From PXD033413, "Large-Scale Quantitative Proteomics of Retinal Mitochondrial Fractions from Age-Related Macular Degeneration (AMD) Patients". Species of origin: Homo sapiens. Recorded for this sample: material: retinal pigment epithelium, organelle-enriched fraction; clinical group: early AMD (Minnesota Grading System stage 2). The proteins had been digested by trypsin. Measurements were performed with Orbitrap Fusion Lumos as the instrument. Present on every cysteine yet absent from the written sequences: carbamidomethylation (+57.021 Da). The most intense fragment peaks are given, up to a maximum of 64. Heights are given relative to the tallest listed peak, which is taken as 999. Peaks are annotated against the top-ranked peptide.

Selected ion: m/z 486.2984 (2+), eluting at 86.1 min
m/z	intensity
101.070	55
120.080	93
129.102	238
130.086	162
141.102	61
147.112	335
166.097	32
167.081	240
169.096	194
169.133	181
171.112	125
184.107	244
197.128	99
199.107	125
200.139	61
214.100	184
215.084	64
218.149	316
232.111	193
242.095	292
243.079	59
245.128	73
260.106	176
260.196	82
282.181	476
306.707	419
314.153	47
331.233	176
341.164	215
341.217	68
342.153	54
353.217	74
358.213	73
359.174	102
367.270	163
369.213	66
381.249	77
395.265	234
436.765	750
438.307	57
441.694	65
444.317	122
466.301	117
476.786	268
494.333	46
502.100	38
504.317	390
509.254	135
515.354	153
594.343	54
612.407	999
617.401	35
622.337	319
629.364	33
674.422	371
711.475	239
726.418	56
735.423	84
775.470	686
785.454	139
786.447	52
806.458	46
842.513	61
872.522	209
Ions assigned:
147.112,y1 +K
260.196,y2 +I
504.317,y4 +PF
617.401,y5 +L
674.422,y6 +G
775.470,y7 +T
872.522,y8 +P
436.765,y8++
197.128,b2 +VP
129.102,y1-H2O
130.086,y1-NH3
169.133,a2
358.213,int. LPF
369.213,int. PTGL
120.080,F immonium
Possible peptides:
1. VPTGLPFIK | 0.99
Molecular formula: C48H78N10O11
Calculated monoisotopic mass: 970.5852 Da
Matched intensity: 33%
Backbone bonds with an ion: 7 of 8
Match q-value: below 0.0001
Source protein: Protein-S-isoprenylcysteine O-methyltransferase (ICMT, O60725)
Protein positions: 270-278
Taxon: Homo sapiens
Order taken from the database: P6-F7